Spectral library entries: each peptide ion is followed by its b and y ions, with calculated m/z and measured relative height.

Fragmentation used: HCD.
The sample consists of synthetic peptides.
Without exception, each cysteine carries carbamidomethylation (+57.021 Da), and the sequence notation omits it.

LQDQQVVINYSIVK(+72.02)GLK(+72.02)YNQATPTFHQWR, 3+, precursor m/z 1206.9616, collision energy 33
(175.119,18) = y1
(242.150,42) = b2
(357.177,22) = b3
(361.198,17) = y2
(485.235,16) = b4
(486.246,3) = y7²⁺
(489.257,18) = y3
(613.294,12) = b5
(626.316,32) = y4
(712.362,12) = b6
(773.384,11) = y5
(811.431,7) = b7
(874.432,5) = y6
(874.929,3) = y13²⁺
(931.471,3) = y14²⁺
(959.982,5) = y15²⁺
(971.485,100) = y7
(1060.040,7) = y16²⁺
(1072.532,31) = y8
(1109.574,3) = y17²⁺
(1143.569,25) = y9
(1166.116,2) = y18²⁺
(1201.621,3) = b10
(1209.632,4) = y19²⁺
(1271.628,15) = y10
(1348.185,8) = y21²⁺
(1385.671,28) = y11
(1404.727,5) = y22²⁺
(1454.261,5) = y23²⁺
(1548.734,28) = y12
(1748.850,16) = y13
(1861.934,4) = y14
(1918.956,19) = y15

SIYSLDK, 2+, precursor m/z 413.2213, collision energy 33
(147.113,37) = y1
(201.123,33) = b2
(262.140,90) = y2
(364.187,4) = b3
(375.224,40) = y3
(462.256,57) = y4
(625.319,100) = y5
(738.403,2) = y6

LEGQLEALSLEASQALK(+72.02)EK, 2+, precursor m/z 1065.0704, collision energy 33
(147.113,49) = y1
(243.134,44) = b2
(276.155,14) = y2
(300.155,24) = b3
(428.214,27) = b4
(476.271,29) = y3
(589.356,21) = y4
(660.393,35) = y5
(670.341,18) = b6
(741.378,27) = b7
(875.483,28) = y7
(946.520,33) = y8
(1075.563,42) = y9
(1188.647,27) = y10
(1275.679,100) = y11
(1388.763,42) = y12
(1459.800,38) = y13
(1588.843,40) = y14

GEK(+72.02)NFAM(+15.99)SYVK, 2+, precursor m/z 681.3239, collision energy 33
(147.113,93) = y1
(187.071,34) = b2
(246.181,32) = y2
(387.187,85) = b3
(409.245,16) = y3
(496.277,43) = y4
(501.230,11) = b4
(588.292,16) = y9²⁺
(643.312,34) = y5
(714.349,93) = y6
(861.417,81) = y7
(975.460,100) = y8
(1175.577,20) = y9

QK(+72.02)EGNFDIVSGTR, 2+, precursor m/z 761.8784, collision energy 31
(175.119,32) = y1
(276.167,9) = y2
(329.182,37) = b2
(333.188,26) = y3
(374.203,2) = y7²⁺
(420.220,85) = y4
(458.225,6) = b3
(502.738,1) = b8²⁺
(504.759,1) = y9²⁺
(515.246,4) = b4
(519.289,66) = y5
(629.289,4) = b5
(632.373,53) = y6
(674.823,2) = b12²⁺
(697.849,3) = y12²⁺
(747.400,54) = y7
(776.357,1) = b6
(894.468,45) = y8
(1008.511,15) = y9
(1065.532,72) = y10
(1103.537,2) = b9
(1194.575,100) = y11
(1247.590,1) = b11
(1348.638,3) = b12
(1394.691,3) = y12

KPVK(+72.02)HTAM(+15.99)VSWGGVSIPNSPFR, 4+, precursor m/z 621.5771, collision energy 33
(175.119,7) = y1
(210.124,1) = y3²⁺
(226.155,1) = b2
(322.187,1) = y2
(325.223,1) = b3
(359.188,22) = y6²⁺
(382.227,1) = b6²⁺
(415.730,1) = y7²⁺
(417.745,1) = b7²⁺
(419.240,5) = y3
(470.911,1) = b12³⁺
(489.919,1) = b13³⁺
(491.263,6) = b8²⁺
(506.272,10) = y4
(525.340,2) = b4
(537.291,1) = y10²⁺
(540.797,6) = b9²⁺
(551.952,1) = b15³⁺
(584.313,10) = b10²⁺
(620.315,13) = y5
(662.398,2) = b5
(677.353,4) = b11²⁺
(705.864,9) = b12²⁺
(717.368,100) = y6
(720.362,2) = y19³⁺
(721.374,1) = b20³⁺
(734.374,22) = b13²⁺
(751.891,1) = y14²⁺
(763.446,6) = b6
(770.396,3) = b21³⁺
(783.909,4) = b14²⁺
(827.424,5) = b15²⁺
(830.452,3) = y7
(834.483,2) = b7
(917.484,7) = y8
(932.493,2) = b17²⁺
(981.519,3) = b8
(1080.587,4) = b9
(1130.595,1) = y11
(1167.619,5) = b10
(1467.741,1) = b13

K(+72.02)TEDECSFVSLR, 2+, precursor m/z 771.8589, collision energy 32
(175.119,63) = y1
(288.203,26) = y2
(302.171,86) = b2
(375.235,100) = y3
(431.214,14) = b3
(434.721,4) = y7²⁺
(474.303,21) = y4
(499.242,1) = y8²⁺
(546.241,24) = b4
(584.745,4) = b9²⁺
(621.372,20) = y5
(675.283,13) = b5
(684.803,1) = b11²⁺
(708.404,64) = y6

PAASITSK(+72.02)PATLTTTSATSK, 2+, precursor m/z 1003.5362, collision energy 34
(147.113,7) = y1
(169.097,22) = b2
(234.145,4) = y2
(240.134,37) = b3
(327.166,36) = b4
(335.193,5) = y3
(406.230,4) = y4
(440.250,10) = b5
(493.262,7) = y5
(541.290,8) = y11²⁺
(541.298,8) = b6
(594.309,8) = y6
(628.330,5) = b7
(695.357,8) = y7
(796.405,16) = y8
(828.446,10) = b8
(909.489,10) = y9
(1010.536,9) = y10
(1081.573,4) = y11
(1178.626,100) = y12
(1378.742,8) = y13
(1465.774,11) = y14
(1566.822,18) = y15
(1679.906,3) = y16
(1766.938,3) = y17

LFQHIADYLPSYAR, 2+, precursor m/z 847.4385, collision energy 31
(175.119,100) = y1
(261.160,17) = b2
(389.218,23) = b3
(496.251,8) = y4
(526.277,44) = b4
(528.261,6) = y9²⁺
(593.304,40) = y5
(639.361,19) = b5
(653.333,20) = y11²⁺
(706.388,8) = y6
(710.398,2) = b6
(717.362,9) = y12²⁺
(790.896,5) = y13²⁺
(869.452,35) = y7
(984.479,46) = y8
(988.489,10) = b8
(1055.516,80) = y9
(1101.573,3) = b9
(1168.600,41) = y10
(1285.658,2) = b11
(1305.659,19) = y11
(1519.758,1) = b13

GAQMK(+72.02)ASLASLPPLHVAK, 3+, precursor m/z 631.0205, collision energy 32
(129.066,20) = b2
(147.113,52) = y1
(218.150,8) = y2
(257.124,34) = b3
(317.218,5) = y3
(381.237,41) = y7²⁺
(388.165,6) = b4
(454.277,16) = y4
(465.739,1) = b9²⁺
(567.361,1) = y5
(614.324,3) = b12²⁺
(652.390,1) = y13²⁺
(659.318,8) = b6
(664.414,24) = y6
(719.392,1) = b14²⁺
(746.350,6) = b7
(761.467,100) = y7
(817.969,2) = y15²⁺
(859.434,2) = b8
(874.551,6) = y8
(930.471,3) = b9
(961.583,10) = y9
(1017.503,2) = b10
(1032.620,11) = y10
(1130.587,1) = b11
(1227.640,1) = b12
(1232.736,1) = y12
(1303.773,5) = y13

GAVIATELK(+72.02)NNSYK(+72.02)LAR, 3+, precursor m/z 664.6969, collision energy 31
(129.066,9) = b2
(175.119,35) = y1
(228.134,100) = b3
(246.156,35) = y2
(280.182,3) = y4²⁺
(341.218,20) = b4
(359.240,38) = y3
(361.713,6) = y5²⁺
(405.229,2) = y6²⁺
(412.255,12) = b5
(462.251,1) = y7²⁺
(513.303,2) = b6
(559.356,33) = y4
(592.320,3) = b11²⁺
(619.330,12) = y9²⁺
(642.346,6) = b7
(675.872,7) = y10²⁺
(722.420,38) = y5
(740.394,2) = y11²⁺
(755.430,1) = b8
(790.918,2) = y12²⁺
(809.452,52) = y6
(817.425,4) = b14²⁺
(826.436,1) = y13²⁺
(882.978,1) = y14²⁺
(909.486,2) = b16²⁺
(923.495,30) = y7
(955.546,2) = b9
(1037.537,62) = y8
(1069.589,1) = b10
(1237.654,19) = y9
(1270.664,1) = b12
(1350.738,4) = y10
(1479.780,3) = y11
(1651.865,1) = y13

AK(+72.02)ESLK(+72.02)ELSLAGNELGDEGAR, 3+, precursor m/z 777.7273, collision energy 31
(175.119,100) = y1
(246.156,18) = y2
(272.160,52) = b2
(301.163,9) = b5²⁺
(303.178,25) = y3
(359.180,6) = y7²⁺
(401.203,60) = b3
(432.220,42) = y4
(465.743,18) = b7²⁺
(488.235,11) = b4
(522.285,12) = b8²⁺
(544.752,6) = y11²⁺
(547.247,20) = y5
(565.801,14) = b9²⁺
(601.319,37) = b5
(604.269,69) = y6
(644.810,6) = y13²⁺
(657.861,14) = b11²⁺
(686.372,10) = b12²⁺
(701.352,12) = y14²⁺
(717.353,76) = y7
(801.435,22) = b6
(807.915,1) = b14²⁺
(846.395,8) = y8
(864.457,2) = b15²⁺
(892.967,1) = b16²⁺
(930.478,36) = b7
(960.438,15) = y9
(1017.460,94) = y10
(1030.511,11) = y19²⁺
(1043.513,2) = b19²⁺
(1043.562,8) = b8
(1088.497,50) = y11
(1130.569,6) = y20²⁺
(1288.613,17) = y13
(1314.715,8) = b11
(1485.780,2) = b13

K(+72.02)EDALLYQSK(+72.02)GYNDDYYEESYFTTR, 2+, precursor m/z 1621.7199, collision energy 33
(330.166,71) = b2
(445.193,100) = b3
(516.230,96) = b4
(524.283,80) = y4
(629.314,79) = b5
(774.378,99) = y6
(903.421,45) = y7
(1358.590,82) = y10
(1922.771,66) = y15

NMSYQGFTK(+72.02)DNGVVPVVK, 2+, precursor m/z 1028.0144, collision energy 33
(147.113,17) = y1
(246.091,31) = b2
(246.181,24) = y2
(333.123,13) = b3
(345.250,3) = y3
(442.302,100) = y4
(541.371,20) = y5
(624.245,3) = b5
(681.266,2) = b6
(697.461,6) = y7
(811.504,7) = y8
(828.334,2) = b7
(905.473,2) = y16²⁺
(926.531,11) = y9
(1126.647,8) = y10
(1227.694,10) = y11
(1374.763,5) = y12
(1431.784,15) = y13
(1559.843,4) = y14
(1722.906,2) = y15